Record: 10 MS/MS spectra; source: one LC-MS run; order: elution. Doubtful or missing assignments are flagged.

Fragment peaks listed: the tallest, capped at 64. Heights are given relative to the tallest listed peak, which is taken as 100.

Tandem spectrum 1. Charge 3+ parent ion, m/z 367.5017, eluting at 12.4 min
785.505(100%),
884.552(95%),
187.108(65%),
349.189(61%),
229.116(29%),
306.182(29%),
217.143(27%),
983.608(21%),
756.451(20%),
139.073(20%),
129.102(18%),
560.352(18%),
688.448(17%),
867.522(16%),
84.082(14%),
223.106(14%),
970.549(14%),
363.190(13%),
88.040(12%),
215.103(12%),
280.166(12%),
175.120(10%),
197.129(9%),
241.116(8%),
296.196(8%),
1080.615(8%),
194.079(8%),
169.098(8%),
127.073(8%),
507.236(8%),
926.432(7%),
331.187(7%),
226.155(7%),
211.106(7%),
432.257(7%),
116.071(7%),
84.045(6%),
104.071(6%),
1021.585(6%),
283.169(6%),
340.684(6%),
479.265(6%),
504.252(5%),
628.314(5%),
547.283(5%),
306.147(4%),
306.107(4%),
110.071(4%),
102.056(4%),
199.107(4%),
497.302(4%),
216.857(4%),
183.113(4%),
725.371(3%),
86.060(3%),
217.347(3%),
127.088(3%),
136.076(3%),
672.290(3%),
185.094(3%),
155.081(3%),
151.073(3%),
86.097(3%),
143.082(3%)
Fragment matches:
mz,ion
88.040,immonium D
110.071,immonium H
175.120,y1
283.169,y4^2+
306.107,b3
340.684,y5^2+
507.236,y8^2+
926.432,y7
Possible identities:
  SSMDDRHPR | 0.90
Modified residues: none; Chemical formula: C42H69N17O16S; Mass error: +0.3 ppm; Explained intensity: 7%

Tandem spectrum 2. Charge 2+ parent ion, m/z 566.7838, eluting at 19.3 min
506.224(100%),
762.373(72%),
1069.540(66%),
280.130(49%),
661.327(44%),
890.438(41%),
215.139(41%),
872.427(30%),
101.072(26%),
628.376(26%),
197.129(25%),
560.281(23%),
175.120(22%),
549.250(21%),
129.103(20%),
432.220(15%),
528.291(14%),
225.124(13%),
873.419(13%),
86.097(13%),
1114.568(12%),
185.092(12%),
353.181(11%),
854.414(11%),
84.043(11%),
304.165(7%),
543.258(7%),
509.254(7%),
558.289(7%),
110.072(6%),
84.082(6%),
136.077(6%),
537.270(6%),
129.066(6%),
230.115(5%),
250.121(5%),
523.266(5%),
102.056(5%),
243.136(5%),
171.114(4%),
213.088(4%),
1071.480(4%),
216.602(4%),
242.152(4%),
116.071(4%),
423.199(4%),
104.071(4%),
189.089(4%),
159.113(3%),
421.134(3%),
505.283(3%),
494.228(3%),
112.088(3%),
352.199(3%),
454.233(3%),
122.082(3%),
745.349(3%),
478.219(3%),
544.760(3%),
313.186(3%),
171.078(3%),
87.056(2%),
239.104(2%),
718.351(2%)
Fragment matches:
mz,ion
84.043,immonium E-H2O
86.097,immonium L/I
101.072,immonium Q
102.056,a1
112.088,immonium R-NH3
175.120,y1
215.139,a2
225.124,b2-H2O
230.115,internal-QT
242.152,internal-IQ
243.136,b2
304.165,y2
353.181,b3-H2O
432.220,y3
454.233,b4-H2O
543.258,y4-NH3
560.281,y4
661.327,y5
745.349,y6-NH3
762.373,y6
872.427,y7-H2O
873.419,y7-NH3
890.438,y7
Possible identities:
  EIQTTQQER | 0.99
Modified residues: none; Chemical formula: C45H77N15O19; Mass error: +0.9 ppm; Explained intensity: 47%

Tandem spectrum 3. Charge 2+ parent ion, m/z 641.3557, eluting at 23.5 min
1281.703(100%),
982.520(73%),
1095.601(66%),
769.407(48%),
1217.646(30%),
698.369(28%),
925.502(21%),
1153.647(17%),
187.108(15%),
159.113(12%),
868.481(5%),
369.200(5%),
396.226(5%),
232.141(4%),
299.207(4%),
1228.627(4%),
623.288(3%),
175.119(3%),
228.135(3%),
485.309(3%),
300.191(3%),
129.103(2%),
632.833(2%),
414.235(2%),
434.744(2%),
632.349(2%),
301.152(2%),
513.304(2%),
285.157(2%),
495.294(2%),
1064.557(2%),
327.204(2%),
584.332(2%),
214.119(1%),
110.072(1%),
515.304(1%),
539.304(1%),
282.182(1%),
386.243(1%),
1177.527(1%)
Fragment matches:
mz,ion
110.072,immonium H
159.113,a2
175.119,y1
187.108,b2
214.119,internal-GGV
228.135,internal-IGG
232.141,y2
282.182,b3-H2O
285.157,internal-GGVA
300.191,b3
327.204,internal-VIGG
369.200,y3
386.243,a5
396.226,b5-H2O
414.235,b5
434.744,y9^2+
485.309,a6
495.294,b6-H2O
513.304,b6
539.304,y12-H2O^2+
632.349,prec-H2O^2+
769.407,y8
868.481,y9
925.502,y10
982.520,y11
1095.601,y12
1281.703,prec
Possible identities:
  SVIGGVAGGSKHGR | 0.99
Modified residues: none; Chemical formula: C53H92N20O17; Mass error: +1.5 ppm; Explained intensity: 80%

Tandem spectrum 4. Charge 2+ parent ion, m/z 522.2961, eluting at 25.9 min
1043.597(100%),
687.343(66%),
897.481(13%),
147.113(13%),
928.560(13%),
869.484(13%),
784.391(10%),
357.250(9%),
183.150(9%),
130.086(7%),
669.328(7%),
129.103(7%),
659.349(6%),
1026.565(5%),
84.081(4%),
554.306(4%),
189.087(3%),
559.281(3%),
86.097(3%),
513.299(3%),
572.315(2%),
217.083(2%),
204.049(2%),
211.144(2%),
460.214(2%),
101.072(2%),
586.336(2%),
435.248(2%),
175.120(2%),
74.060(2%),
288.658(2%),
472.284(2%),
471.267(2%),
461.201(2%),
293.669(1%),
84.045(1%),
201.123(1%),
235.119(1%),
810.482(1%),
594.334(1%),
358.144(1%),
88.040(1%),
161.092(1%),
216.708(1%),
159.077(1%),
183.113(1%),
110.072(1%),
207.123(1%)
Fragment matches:
mz,ion
74.060,immonium T
84.045,immonium Q-NH3
84.081,immonium K-NH3
86.097,immonium L/I
88.040,a1
101.072,immonium Q
129.103,y1-H2O
130.086,y1-NH3
147.113,y1
183.150,internal-PI-CO
189.087,a2
211.144,internal-PI
217.083,b2
357.250,y3
460.214,b4
471.267,internal-SRVQ
559.281,b5
659.349,a6
669.328,b6-H2O
687.343,b6
784.391,b7
810.482,y7-NH3
869.484,a8
897.481,b8
928.560,y8
Possible identities:
  DTSRVQPIK | 0.99
Modified residues: none; Chemical formula: C44H78N14O15; Mass error: +0.5 ppm; Explained intensity: 59%

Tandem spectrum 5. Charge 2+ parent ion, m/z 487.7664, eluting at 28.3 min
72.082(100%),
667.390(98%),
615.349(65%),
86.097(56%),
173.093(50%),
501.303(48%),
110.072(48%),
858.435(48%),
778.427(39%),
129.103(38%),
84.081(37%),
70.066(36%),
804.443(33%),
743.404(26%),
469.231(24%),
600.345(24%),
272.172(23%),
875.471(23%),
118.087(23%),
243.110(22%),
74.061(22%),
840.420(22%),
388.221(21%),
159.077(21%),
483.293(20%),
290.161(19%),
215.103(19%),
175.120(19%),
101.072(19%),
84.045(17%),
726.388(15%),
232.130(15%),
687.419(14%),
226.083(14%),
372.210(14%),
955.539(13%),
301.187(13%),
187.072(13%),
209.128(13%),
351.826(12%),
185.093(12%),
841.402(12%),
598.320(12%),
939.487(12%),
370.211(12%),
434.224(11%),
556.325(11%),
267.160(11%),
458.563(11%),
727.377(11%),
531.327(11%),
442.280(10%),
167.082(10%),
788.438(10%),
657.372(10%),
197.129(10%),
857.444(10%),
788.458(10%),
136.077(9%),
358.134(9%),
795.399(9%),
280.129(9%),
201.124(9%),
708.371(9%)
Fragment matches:
mz,ion
72.082,immonium V
74.061,immonium T
84.045,immonium Q-NH3
84.081,immonium K-NH3
86.097,immonium L/I
101.072,immonium Q
118.087,y1
215.103,y2-NH3
232.130,y2
301.187,b3
370.211,b4-H2O
372.210,b7^2+
388.221,b4
483.293,b5-H2O
501.303,b5
598.320,b6-NH3
615.349,b6
726.388,b7-NH3
727.377,y7-H2O
743.404,b7
840.420,b8-NH3
857.444,b8
Possible identities:
  KTASINQNV | 0.99
Modified residues: none; Chemical formula: C40H71N13O15; Mass error: -1.0 ppm; Explained intensity: 41%

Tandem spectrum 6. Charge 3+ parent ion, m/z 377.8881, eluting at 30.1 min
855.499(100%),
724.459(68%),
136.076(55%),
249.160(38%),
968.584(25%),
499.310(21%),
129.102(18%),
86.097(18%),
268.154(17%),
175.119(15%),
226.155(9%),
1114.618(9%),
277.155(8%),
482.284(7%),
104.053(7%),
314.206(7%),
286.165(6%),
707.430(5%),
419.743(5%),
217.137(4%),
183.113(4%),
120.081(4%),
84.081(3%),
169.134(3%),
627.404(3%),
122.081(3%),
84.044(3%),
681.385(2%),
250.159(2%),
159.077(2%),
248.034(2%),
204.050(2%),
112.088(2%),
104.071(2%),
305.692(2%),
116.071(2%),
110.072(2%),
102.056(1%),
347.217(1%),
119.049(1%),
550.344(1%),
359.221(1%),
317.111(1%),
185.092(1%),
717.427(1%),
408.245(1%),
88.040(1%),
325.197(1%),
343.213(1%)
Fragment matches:
mz,ion
84.081,immonium K-NH3
86.097,immonium L/I
104.053,immonium M
112.088,immonium R-NH3
136.076,immonium Y
175.119,y1
226.155,internal-PK
249.160,a2
250.159,y4^2+
277.155,b2
305.692,y5-NH3^2+
314.206,y5^2+
325.197,internal-PAR
419.743,y7-NH3^2+
482.284,y4-NH3
499.310,y4
550.344,internal-PKPAR
627.404,y5
707.430,y6-NH3
724.459,y6
855.499,y7
968.584,y8
Possible identities:
  YIMPKPARR | 0.99
Modified residues: none; Chemical formula: C51H86N16O11S; Mass error: +3.7 ppm; Explained intensity: 81%

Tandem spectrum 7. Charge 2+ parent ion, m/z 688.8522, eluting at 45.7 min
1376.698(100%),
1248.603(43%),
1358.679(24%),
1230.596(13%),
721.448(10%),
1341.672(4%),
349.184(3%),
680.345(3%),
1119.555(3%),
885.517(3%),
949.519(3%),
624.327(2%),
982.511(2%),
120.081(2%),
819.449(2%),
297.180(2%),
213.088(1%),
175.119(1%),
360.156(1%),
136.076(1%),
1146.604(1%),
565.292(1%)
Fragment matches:
mz,ion
120.081,immonium F
136.076,immonium Y
213.088,b2-H2O
360.156,b3-H2O
565.292,y8-NH3^2+
624.327,y9^2+
680.345,prec-NH3^2+
721.448,y5
819.449,y6-NH3
982.511,y7-NH3
1146.604,y8
1230.596,b9
1376.698,prec
Possible identities:
  ETFYDVYRRK | 0.90
Modified residues: none; Chemical formula: C63H93N17O18; Mass error: +1.0 ppm; Explained intensity: 62%

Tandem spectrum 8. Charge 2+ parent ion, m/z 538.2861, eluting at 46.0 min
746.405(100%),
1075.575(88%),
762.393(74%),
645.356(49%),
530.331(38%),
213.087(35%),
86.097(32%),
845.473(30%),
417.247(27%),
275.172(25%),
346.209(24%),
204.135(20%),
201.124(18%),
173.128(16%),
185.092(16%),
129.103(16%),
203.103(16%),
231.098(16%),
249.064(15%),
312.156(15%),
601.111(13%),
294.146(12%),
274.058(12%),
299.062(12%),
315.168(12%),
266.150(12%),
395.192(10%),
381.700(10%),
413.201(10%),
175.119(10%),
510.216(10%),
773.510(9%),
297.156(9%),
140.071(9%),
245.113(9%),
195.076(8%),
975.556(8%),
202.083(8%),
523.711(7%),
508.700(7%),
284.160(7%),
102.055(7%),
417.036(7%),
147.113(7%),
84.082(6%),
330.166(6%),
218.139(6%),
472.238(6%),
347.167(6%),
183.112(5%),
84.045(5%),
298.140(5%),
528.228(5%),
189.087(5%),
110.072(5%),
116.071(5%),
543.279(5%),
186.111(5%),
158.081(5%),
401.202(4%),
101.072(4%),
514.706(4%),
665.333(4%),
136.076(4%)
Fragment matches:
mz,ion
84.045,immonium E-H2O
84.082,immonium K-NH3
86.097,immonium L/I
102.055,a1
129.103,y1-H2O
147.113,y1
173.128,internal-TV-CO
183.112,internal-TV-H2O
201.124,internal-TV
203.103,a2
204.135,y2
213.087,b2-H2O
231.098,b2
275.172,y3
312.156,b3-H2O
330.166,b3
346.209,y4
401.202,internal-TDLA
413.201,b4-H2O
417.247,y5
528.228,b5-H2O
530.331,y6
645.356,y7
746.405,y8
845.473,y9
Possible identities:
  ETVTDLAAAGK | 0.99
Modified residues: none; Chemical formula: C45H78N12O18; Mass error: +1.8 ppm; Explained intensity: 54%

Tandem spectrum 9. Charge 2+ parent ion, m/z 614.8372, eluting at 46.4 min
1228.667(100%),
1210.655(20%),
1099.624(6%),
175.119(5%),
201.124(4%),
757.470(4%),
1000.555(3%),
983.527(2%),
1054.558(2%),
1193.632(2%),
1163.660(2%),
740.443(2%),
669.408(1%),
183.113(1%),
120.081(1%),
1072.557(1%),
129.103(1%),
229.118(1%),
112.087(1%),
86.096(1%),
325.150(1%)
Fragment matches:
mz,ion
86.096,immonium L/I
112.087,immonium R-NH3
175.119,y1
201.124,a2
229.118,b2
325.150,b3-H2O
669.408,y5-NH3
740.443,y6-NH3
757.470,y6
983.527,y8-NH3
1000.555,y8
1054.558,b9
1099.624,y9
1228.667,prec
Possible identities:
  EVNEAELLRR | 0.90
Modified residues: none; Chemical formula: C51H89N17O18; Mass error: +2.2 ppm; Explained intensity: 82%

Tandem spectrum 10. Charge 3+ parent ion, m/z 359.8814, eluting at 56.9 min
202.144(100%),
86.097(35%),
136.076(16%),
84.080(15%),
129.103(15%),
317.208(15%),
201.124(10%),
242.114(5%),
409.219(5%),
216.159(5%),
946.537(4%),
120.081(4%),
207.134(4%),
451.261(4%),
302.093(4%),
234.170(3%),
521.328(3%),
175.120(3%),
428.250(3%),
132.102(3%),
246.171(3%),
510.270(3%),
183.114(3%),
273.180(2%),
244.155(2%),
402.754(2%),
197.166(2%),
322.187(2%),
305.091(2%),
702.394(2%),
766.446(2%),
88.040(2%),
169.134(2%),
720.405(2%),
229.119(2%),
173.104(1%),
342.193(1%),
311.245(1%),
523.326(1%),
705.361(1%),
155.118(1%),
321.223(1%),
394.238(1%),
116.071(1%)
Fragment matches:
mz,ion
84.080,immonium K-NH3
86.097,immonium L/I
88.040,immonium D
132.102,y1
136.076,immonium Y
229.119,y2-NH3
428.250,b4
946.537,b8
Possible identities:
  KLADKLYNL | 0.80

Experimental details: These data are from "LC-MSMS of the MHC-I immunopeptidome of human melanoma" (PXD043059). The biological material was derived from Homo sapiens. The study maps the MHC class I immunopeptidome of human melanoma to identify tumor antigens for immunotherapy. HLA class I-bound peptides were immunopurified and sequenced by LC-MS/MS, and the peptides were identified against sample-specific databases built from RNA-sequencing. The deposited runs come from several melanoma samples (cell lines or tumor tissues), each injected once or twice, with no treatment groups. Tissue or cell lysis in CHAPS buffer, MHC I immunoprecipitation with W6/32 antibody beads, acid elution, C18 stage-tip peptide isolation; nanoLC-MS/MS on Orbitrap (Q Exactive HF / HF-X), positive mode, data-dependent acquisition. Take into account that no protease digestion was applied to these peptides.